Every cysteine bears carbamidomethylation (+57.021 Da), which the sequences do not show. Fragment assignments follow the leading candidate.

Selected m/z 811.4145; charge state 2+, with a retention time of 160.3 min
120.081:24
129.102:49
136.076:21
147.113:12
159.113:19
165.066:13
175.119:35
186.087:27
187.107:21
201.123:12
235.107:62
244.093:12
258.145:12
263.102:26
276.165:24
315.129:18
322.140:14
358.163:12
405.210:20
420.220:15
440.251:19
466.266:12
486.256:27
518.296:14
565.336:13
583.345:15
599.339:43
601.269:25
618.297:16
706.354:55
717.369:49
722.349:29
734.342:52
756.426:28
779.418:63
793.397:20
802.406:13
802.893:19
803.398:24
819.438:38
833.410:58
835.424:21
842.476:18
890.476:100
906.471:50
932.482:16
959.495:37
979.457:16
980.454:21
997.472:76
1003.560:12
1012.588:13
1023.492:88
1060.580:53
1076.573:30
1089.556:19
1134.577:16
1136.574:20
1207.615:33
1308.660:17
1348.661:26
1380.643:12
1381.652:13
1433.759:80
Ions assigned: immonium Y (136.076), y1 (175.119), b4 (486.256), b5 (599.339), prec-CH4SO++ (779.418), prec-H2O++ (802.406), y9-CH4SO (959.495), y9 (1023.492), y10 (1136.574), y12 (1380.643), y12 isotope (1381.652)
Shortlist:
1. KLEDLPDAAM(+15.99)AYLR [90%]
PTMs: oxidation on M10
Precursor mass error: -2.3 ppm
Bond coverage: 4 of 13
Probably co-isolated: ANETM(+15.99)GIALGMIETR (2+), giving b2 (186.087), y2 (276.165), b3 (315.129), y3 (405.210), y4 (518.296), y6 (706.354), y7 (819.438), y8 (890.476), y9 (1003.560), y10 (1060.580), y11 (1207.615), y12 (1308.660)

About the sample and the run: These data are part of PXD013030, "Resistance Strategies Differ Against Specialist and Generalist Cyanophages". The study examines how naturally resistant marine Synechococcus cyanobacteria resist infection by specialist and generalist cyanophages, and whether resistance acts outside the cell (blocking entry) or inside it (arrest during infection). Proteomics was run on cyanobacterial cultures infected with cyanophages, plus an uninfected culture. The sample: organism: Synechococcus; treatment: uninfected. Proteins were subjected to digestion with trypsin. Which instrument and fragmentation? Q Exactive and HCD.